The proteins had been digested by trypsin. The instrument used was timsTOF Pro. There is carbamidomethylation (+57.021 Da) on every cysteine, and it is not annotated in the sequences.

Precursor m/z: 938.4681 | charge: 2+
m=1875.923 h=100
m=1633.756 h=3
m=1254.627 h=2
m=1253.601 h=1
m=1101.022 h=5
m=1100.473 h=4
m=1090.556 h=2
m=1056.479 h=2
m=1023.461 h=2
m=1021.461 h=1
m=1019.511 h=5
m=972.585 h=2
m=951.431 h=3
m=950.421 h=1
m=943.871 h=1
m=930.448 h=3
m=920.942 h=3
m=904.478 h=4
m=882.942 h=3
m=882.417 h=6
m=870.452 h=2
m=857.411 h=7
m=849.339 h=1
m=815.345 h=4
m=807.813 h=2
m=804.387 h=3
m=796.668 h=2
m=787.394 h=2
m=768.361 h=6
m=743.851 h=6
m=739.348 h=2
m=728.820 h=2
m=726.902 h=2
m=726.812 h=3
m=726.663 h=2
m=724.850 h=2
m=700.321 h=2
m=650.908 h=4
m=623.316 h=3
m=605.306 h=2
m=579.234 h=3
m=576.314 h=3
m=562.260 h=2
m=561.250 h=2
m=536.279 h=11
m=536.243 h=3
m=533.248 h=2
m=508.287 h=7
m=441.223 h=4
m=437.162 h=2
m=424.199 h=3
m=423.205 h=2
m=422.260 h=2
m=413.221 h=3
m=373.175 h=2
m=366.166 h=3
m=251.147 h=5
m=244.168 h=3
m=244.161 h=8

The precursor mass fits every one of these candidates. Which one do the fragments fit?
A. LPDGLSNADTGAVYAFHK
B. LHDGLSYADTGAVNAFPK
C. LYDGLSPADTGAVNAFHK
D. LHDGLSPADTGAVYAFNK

Answer: B
Ion matches (b and y): 0 for A, 11 for B, 0 for C and 5 for D.

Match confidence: high, 99%
Fragment assignments: 244.168 y2, 251.147 b2, 423.205 b4, 437.162 int SYAD, 508.287 a5, 536.279 b5, 576.314 y5, 605.306 b6-H2O, 623.316 b6, 768.361 b7-H2O, 804.387 y16-H2O++, 857.411 b8, 904.478 y9, 1019.511 y10, 1090.556 y11, 1253.601 y12, 1875.923 prec